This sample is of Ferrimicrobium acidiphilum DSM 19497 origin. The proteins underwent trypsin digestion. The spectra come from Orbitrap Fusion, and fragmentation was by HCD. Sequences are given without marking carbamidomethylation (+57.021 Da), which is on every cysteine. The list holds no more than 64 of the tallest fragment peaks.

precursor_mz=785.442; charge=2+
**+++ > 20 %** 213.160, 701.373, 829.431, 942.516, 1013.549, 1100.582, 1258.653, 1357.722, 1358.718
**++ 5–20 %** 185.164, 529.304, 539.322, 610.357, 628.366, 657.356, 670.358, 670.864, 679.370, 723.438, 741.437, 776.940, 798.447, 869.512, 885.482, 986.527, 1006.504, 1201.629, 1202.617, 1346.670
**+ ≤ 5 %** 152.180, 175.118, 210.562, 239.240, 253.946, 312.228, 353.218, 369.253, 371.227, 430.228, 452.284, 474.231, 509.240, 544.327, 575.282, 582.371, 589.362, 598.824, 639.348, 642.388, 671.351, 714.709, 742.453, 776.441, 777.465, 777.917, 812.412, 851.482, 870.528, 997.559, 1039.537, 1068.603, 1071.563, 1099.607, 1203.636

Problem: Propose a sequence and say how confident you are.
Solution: VIVGTSALQPGSWVR, 99%

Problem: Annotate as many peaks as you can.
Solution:
701.37  y6
1258.65  y12
829.43  y7
942.52  y8
1358.72  y13+i
213.16  b2
1100.58  y10
1013.55  y9
1357.72  y13
185.16  a2
679.37  y13(2+)
1201.63  y11
670.86  y13-18(2+)+i
610.36  b7-18
869.51  b9
776.94  p-18(2+)+i
670.36  y13-18(2+)
628.37  b7
539.32  b6-18
723.44  b8-18
369.25  b4
812.41  y7-17
776.44  p-18(2+)
312.23  b3
452.28  b5-18
175.12  y1
371.23  internal-IVGT

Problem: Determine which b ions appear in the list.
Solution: b2, b3, b4, b7 and b9.

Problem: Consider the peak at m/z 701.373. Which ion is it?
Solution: Assignment for m/z 701.373: y6, i.e. the last 6 residues (PGSWVR), charge 1+.